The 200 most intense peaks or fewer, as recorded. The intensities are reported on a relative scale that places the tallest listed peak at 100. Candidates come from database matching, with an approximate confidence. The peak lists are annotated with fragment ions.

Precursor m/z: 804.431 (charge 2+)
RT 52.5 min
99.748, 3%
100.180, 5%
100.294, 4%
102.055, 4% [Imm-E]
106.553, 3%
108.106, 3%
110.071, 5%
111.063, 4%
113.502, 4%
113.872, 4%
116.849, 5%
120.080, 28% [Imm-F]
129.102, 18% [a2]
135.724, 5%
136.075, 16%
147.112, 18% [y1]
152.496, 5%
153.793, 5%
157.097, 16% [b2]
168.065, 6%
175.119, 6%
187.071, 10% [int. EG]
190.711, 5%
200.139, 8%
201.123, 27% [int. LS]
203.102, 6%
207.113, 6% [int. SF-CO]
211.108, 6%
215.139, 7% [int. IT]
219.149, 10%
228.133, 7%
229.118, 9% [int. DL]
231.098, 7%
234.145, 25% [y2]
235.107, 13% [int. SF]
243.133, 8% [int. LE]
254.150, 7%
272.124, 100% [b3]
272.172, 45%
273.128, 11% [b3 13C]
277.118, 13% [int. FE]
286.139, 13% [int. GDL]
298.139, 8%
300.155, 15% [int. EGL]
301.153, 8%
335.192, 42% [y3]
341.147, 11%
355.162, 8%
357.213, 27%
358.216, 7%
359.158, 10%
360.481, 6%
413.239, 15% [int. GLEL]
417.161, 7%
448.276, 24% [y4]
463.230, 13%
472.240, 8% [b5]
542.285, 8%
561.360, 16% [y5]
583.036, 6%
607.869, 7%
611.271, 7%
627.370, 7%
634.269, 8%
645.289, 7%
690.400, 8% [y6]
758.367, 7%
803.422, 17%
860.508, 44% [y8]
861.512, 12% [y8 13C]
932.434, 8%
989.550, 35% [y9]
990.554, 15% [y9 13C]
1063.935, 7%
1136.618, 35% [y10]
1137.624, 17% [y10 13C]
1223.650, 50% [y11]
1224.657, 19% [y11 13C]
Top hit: VGDLSFEGLELITSK
Probability correct: 99%
Alternatives: none
Mods: none | Calculated monoisotopic mass: 1606.8454 Da | Share of listed intensity explained: 64% | Cleavages seen: 12 of 14 | From protein: Large ribosomal subunit protein bL25 (rplY, A0A2M8TU77) | Protein positions: 161-175

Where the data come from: Taxonomy: Prevotella intermedia ATCC 25611 = DSM 20706. The sample: strain: ATCC 25611; medium: brain-heart infusion and tryptic soy broth with hemin, vitamin K and cysteine; time: 24 h growth. The digesting enzyme was trypsin. Instrument for these spectra: Orbitrap Fusion Lumos.